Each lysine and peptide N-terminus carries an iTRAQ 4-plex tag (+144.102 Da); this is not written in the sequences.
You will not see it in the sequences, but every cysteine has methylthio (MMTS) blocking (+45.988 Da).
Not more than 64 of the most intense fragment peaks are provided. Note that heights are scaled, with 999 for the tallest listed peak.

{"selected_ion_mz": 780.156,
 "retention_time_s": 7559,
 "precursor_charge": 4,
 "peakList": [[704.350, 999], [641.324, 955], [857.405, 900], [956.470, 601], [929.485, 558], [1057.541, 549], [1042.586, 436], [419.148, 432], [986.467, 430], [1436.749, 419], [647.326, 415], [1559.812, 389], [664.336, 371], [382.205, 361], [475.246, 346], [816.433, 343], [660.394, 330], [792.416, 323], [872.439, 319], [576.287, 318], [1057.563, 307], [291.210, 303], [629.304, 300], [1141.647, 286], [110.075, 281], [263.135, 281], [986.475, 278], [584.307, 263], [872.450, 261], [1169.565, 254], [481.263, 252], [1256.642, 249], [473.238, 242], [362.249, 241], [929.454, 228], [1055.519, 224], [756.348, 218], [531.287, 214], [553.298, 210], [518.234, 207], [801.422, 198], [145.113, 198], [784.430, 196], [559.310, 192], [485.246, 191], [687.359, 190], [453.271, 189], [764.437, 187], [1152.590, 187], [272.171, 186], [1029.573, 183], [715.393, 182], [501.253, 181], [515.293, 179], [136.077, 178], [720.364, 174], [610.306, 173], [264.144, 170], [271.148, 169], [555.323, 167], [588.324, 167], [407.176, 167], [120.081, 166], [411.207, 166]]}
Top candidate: QMATAGPAGGAAQALAVAPGINVVTDGPSGAPR (confidence 98%)
Intensity explained: 43%; From protein: TonB-dependent receptor (DN052_10960, A0A2W1K2G1); Protein's organism: Acidithiobacillus ferrooxidans; Measured neutral mass: 3116.595 Da; Residues the ladder does not order: Q1-A3, P7-A8, A12-A18, P19-I21, N22-V23, P28-A31, P32-R33
Matched peaks: 272.17 is y2, 584.31 is y6, 641.32 is y7, 756.35 is y8, 857.41 is y9, 956.47 is y10, 1169.57 is y12, 1436.75 is y15, 475.25 is b3, 576.29 is b4, 647.33 is b5, 704.35 is b6, 872.44 is b8, 929.45 is b9, 986.48 is b10, 1057.54 is b11, 1057.56 is y23-18(2+), 629.30 is b5-18, 382.21 is internal-PGIN

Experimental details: In terms of species, the sample is from Acidithiobacillus ferrooxidans ATCC 53993. Recorded for this sample: strain: ATCC 53993; material: cells; itraq mix: control (114), adapted to 100 mM CdSO4 (115), 60 min shock in 75 mM CdSO4 (116). The protein sample was treated with trypsin for digestion. Mass spectrometer used: TripleTOF 5600.